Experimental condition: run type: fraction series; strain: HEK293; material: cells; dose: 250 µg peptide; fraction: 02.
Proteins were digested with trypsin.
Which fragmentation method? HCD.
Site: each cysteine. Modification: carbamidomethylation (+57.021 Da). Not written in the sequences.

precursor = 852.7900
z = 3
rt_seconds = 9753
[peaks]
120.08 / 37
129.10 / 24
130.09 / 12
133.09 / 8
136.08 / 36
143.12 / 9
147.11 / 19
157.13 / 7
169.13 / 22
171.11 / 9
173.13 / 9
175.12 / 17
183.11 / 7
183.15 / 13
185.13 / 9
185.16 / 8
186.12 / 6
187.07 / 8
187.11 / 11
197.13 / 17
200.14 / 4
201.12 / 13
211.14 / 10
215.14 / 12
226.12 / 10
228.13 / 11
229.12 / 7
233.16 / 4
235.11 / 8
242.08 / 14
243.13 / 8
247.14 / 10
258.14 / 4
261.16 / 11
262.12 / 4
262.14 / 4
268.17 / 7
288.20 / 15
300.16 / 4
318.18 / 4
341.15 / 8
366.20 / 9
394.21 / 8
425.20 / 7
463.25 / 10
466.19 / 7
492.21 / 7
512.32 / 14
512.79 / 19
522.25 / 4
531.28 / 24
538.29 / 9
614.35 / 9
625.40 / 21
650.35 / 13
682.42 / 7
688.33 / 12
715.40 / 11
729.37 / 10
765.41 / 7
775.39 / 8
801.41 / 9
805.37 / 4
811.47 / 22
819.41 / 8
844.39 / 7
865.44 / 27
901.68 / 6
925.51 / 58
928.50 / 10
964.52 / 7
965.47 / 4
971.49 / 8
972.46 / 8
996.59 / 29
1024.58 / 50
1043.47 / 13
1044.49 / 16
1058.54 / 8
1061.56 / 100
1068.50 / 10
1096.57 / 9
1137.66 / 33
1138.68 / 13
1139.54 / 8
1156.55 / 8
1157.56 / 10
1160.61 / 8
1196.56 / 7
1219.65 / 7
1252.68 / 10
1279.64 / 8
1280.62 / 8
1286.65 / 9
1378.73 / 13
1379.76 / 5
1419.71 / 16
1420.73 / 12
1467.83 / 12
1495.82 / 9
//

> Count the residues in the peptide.
The peptide is 23 residues long.

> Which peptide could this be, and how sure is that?
RLIEIGENVLN[Deamidated]GSVPVSQFEINK - 99%

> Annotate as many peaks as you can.
120.08  imm F
129.10  y1-H2O+
130.09  y1-NH3+
143.12  int(IG-CO)
147.11  y1+
169.13  int(VP-CO)
171.11  int(IG)
187.07  int(GE)
187.11  int(SV)
197.13  int(VP)
200.14  int(IN-CO)
201.12  int(LN[Deamidated]-CO)
215.14  int(IE-CO)
228.13  int(IN)
229.12  int(LN[Deamidated])
243.13  int(IE)
261.16  y2+
300.16  int(EIG)
463.25  b8++
492.21  int(SQFE)
512.32  b4+
512.79  b9++
531.28  y9++
625.40  b5+
650.35  y5+
682.42  b6+
688.33  int(PVSQFE)
811.47  b7+
865.44  y7+
925.51  b8+
964.52  y8+
1024.58  b9+
1061.56  y9+
1137.66  b10+
1160.61  y10+
1252.68  b11+
1378.73  b13-H2O+
1419.71  y13+
1495.82  b14+

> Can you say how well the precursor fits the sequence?
Expected m/z 852.7938; deviation -4.4 ppm.

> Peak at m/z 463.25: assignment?
For m/z 463.25, the assignment is b8++: the first 8 residues (RLIEIGEN), charge 2+.